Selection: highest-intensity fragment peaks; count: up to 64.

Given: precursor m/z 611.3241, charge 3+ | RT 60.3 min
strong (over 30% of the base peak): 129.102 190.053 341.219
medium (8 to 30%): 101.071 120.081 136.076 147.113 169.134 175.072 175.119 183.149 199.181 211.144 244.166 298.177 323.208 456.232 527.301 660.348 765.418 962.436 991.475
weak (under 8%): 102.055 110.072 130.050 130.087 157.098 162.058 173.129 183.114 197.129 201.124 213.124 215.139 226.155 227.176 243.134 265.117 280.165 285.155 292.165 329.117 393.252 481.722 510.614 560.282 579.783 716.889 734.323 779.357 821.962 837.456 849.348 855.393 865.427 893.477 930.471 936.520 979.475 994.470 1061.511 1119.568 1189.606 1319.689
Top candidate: [Acetyl]-M[Oxidation]LPLSIKDDEYKPPK - very strong
PTMs: acetylation on the N-terminus and oxidation on M1
Molecular formula: C83H134N18O26S
Error: +3.7 ppm
Intensity explained: 63%
Bond coverage: 9 of 14
Protein match: Zinc transporter 7 (SLC30A7, Q8NEW0)
Position in protein: 1-15
Precursor neutral mass: 1830.950 Da
Marked peaks: 190.053: b1, 341.219: y3, 129.102: y1-H2O, 183.149: internal LP-CO, 211.144: internal LP, 136.076: imm(Y), 244.166: y2, 765.418: y13++, 147.113: y1, 298.177: internal PLS, 323.208: y3-H2O, 991.475: y8, 660.348: y11++, 162.058: a1, 130.087: y1-NH3, 1119.568: y9, 173.129: internal LS-CO, 201.124: internal LS, 510.614: y13+++, 280.165: internal PLS-H2O, 716.889: y12++, 183.114: internal LS-H2O, 821.962: y14++, 102.055: imm(E), 292.165: internal YK, 1319.689: y11, 226.155: y2-H2O

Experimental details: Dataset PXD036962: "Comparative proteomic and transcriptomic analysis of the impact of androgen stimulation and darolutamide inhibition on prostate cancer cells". Species of origin: Homo sapiens. VCaP cells lysed in 5% SDS, trypsin digestion (S-trap), high-pH reverse phase fractionation into 6 fractions, 2 h nanoLC-MS/MS on Q Exactive Plus, label-free quantification with MaxQuant. The sample: strain: VCaP; material: prostate cancer cell line. Enzyme used for proteolysis: trypsin. MS instrument: Q Exactive Plus | fragmentation: HCD.